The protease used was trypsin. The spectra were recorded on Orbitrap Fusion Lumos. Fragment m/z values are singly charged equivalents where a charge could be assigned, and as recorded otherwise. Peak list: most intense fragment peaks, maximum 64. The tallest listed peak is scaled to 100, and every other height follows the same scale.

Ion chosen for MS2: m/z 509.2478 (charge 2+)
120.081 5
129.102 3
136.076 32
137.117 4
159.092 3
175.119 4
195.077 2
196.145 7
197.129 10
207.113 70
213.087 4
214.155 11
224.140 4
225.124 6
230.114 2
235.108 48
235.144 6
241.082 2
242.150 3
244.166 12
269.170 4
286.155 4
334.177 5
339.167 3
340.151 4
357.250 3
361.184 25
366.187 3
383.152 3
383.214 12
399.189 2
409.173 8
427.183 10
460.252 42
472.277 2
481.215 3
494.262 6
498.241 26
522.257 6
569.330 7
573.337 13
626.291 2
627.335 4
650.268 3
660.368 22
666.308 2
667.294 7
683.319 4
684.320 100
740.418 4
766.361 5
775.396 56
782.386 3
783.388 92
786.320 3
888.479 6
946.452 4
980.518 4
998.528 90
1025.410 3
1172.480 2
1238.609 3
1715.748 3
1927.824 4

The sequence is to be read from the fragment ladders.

The precursor sits at m/z 509.2478 with charge 2+, so the neutral mass is 1016.481 Da.

y ladder as read from the C-terminus, with water plus a proton (19.018) as the base:
y2 269.170: +250.152 = a gap consistent with H + L/I
y3 383.214: +114.044 = N
y4 498.241: +115.027 = D
y5 684.320: +186.079 = W
y6 783.388: +99.068 = V
y7 946.452: +163.064 = Y
Taking the last y ion from MH+ leaves 71.04 = A

b fragments, read from the N-terminus, starting with one proton (1.007):
b2 235.108: +234.101 = a gap consistent with A + Y, or F + S, or H + P
b3 334.177: +99.069 = V

The steps fix AYVWDN[250.152 Da], where a mass stands for residues that they leave open.

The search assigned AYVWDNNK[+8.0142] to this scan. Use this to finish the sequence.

250.152 = NK[+8.0142] (calculated 250.152)
Peptide mass: 1016.481 Da (calculated).

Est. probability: 0.99
Peak assignments: 269.17 -> y2 +NK[+8.0142]; 383.21 -> y3 +N; 498.24 -> y4 +D; 684.32 -> y5 +W; 783.39 -> y6 +V; 946.45 -> y7 +Y; 235.11 -> b2 +AY; 334.18 -> b3 +V; 137.12 -> y1-H2O; 366.19 -> y3-NH3; 481.22 -> y4-NH3; 666.31 -> y5-H2O; 667.29 -> y5-NH3; 766.36 -> y6-NH3; 207.11 -> a2; 286.16 -> VW internal; 136.08 -> Y immonium; 159.09 -> W immonium